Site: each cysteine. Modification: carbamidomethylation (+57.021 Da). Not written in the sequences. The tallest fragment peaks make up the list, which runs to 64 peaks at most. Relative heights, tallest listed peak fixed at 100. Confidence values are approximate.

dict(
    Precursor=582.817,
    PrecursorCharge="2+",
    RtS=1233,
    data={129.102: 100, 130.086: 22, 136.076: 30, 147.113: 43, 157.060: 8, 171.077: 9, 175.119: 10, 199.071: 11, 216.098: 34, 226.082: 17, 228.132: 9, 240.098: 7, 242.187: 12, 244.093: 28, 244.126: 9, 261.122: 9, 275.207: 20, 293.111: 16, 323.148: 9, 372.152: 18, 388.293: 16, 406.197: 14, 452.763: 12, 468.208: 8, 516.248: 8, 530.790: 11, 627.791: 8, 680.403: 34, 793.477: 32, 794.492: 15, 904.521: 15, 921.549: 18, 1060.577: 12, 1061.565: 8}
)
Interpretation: NEQLYELKK
Assignment confidence: almost certain, 99%
Molecular formula: C52H85N13O17
Monoisotopic mass: 1163.6186 Da
Explained intensity: 77%
Cleavages seen: 6 of 8
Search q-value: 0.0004
Measured neutral mass: 1163.619 Da
Stretches of unproven order: N1-E2, Y5-E6
Identified fragments: 129.102 (y1-18) | 130.086 (y1-17) | 136.076 (imm Y) | 147.113 (y1) | 216.098 (a2) | 226.082 (b2-18) | 242.187 (int(LK)) | 244.093 (b2) | 275.207 (y2) | 293.111 (int(YE)) | 372.152 (b3) | 388.293 (y3) | 406.197 (int(LYE)) | 452.763 (y7-17^2) | 468.208 (b4-17) | 680.403 (y5) | 793.477 (y6) | 904.521 (y7-17) | 921.549 (y7)

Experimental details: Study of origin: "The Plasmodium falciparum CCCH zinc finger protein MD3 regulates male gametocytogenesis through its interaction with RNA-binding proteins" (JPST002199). The study asks how the CCCH zinc finger protein MD3 controls male gametocyte development in Plasmodium falciparum. Proximity labelling (BioID) of MD3 in gametocytes, followed by mass spectrometry of the biotinylated proteins, was used to map its interaction network. Conditions of this sample: organism: Plasmodium falciparum. The digesting enzyme was trypsin. Ion dissociation was performed by HCD.